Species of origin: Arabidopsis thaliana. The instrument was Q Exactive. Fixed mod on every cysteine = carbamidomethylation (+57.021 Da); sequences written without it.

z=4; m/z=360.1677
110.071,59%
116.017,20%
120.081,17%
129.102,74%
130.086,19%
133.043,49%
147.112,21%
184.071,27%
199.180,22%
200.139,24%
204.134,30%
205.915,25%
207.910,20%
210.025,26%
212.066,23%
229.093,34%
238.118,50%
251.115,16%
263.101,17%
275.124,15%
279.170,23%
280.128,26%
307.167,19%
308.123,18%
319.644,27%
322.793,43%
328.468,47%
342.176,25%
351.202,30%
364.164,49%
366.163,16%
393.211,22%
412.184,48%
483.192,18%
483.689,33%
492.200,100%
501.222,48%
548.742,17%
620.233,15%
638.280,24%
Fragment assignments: 110.071 = immonium H | 129.102 = y1-H2O | 130.086 = y1-NH3 | 133.043 = immonium C(cam) | 147.112 = y1 | 204.134 = y2 | 212.066 = b2-NH3 | 229.093 = b2 | 251.115 = y4(2+) | 275.124 = y7(3+) | 319.644 = y5(2+) | 328.468 = y8(3+) | 342.176 = b3 | 364.164 = y3 | 366.163 = y9(3+) | 412.184 = y7(2+) | 483.689 = y8-NH3(2+) | 492.200 = y8(2+) | 501.222 = y4 | 548.742 = y9(2+) | 638.280 = y5
Best hit: NNLICGQHHCGK - 0.99
Elemental formula: C57H92N22O18S2
Calculated monoisotopic mass: 1436.6401 Da
Mass error: +1.1 ppm
Explained intensity: 63%
Bonds covered: 9 of 11
Source protein: Large ribosomal subunit protein uL2cz/uL2cy (rpl2-A, P56791)
Location: 28-39
Organism: Arabidopsis thaliana
Order taken from the database: G6-Q7